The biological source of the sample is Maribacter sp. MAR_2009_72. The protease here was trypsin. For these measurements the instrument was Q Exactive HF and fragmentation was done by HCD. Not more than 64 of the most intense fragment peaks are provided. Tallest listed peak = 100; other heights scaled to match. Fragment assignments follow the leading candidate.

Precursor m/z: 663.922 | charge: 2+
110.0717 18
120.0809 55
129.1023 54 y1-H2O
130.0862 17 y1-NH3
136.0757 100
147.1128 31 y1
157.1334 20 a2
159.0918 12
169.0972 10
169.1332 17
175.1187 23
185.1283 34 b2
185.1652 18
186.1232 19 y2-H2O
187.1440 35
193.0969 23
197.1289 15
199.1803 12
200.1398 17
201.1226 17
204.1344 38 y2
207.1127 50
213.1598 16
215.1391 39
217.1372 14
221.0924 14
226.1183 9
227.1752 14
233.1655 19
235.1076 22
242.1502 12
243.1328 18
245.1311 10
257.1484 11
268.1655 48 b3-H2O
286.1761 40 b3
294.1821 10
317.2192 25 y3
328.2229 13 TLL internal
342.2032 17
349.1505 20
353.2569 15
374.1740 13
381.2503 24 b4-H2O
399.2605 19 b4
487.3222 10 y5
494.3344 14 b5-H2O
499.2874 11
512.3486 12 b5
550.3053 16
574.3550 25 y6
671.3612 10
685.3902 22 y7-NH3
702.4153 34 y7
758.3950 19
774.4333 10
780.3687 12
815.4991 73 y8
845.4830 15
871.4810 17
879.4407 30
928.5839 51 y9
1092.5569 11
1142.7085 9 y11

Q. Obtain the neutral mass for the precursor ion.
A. 1325.829 Da, from (m/z − 1.00728) × 2.

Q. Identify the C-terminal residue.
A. The residue is lysine (K).

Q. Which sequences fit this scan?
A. LATLLIQSGIIGK [99%]
Probably mixed in: IVEIISGGPVWR (2+, m/z 663.38): 175.1187 [y1] | 213.1598 [b2] | 342.2032 [b3] | 671.3612 [y6] | 758.3950 [y7] | 871.4810 [y8]